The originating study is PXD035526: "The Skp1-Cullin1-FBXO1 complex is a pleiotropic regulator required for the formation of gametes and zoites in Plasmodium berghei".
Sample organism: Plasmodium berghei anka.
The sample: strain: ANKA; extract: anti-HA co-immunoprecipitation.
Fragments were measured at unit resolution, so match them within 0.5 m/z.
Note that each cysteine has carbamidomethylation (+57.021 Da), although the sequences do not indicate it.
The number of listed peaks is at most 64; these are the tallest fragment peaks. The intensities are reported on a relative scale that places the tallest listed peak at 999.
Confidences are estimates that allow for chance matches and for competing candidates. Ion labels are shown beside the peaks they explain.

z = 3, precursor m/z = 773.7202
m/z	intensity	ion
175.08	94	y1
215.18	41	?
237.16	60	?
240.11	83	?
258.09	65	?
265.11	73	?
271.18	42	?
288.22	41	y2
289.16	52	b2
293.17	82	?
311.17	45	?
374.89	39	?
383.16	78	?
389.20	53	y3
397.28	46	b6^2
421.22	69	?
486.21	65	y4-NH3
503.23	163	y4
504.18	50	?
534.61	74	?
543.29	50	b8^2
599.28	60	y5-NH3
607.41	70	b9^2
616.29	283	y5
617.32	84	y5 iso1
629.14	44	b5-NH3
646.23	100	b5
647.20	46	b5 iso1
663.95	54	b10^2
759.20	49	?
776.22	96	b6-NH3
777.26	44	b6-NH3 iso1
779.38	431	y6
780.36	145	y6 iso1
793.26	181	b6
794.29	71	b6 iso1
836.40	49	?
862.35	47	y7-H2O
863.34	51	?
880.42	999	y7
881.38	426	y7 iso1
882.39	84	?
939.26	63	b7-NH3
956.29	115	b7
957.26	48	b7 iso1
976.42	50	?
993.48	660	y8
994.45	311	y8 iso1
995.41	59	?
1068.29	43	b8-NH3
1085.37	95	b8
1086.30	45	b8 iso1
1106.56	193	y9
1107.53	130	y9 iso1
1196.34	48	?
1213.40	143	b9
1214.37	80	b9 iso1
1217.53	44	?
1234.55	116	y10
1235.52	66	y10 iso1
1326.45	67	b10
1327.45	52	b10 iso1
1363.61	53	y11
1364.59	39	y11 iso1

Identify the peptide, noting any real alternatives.
CKENNFYEQLITYLNTLR
ID confidence: 99%

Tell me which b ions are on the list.
b2, b5, b6, b7, b8, b9 and b10.

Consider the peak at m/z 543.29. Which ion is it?
m/z 543.29 is due to b8^2, that is, the first 8 residues (CKENNFYE), charge 2+.

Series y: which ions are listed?
y1, y2, y3, y4, y5, y6, y7, y8, y9, y10 and y11.

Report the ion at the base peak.
m/z 880.42 represents y7, namely the last 7 residues (TYLNTLR), charge 1+.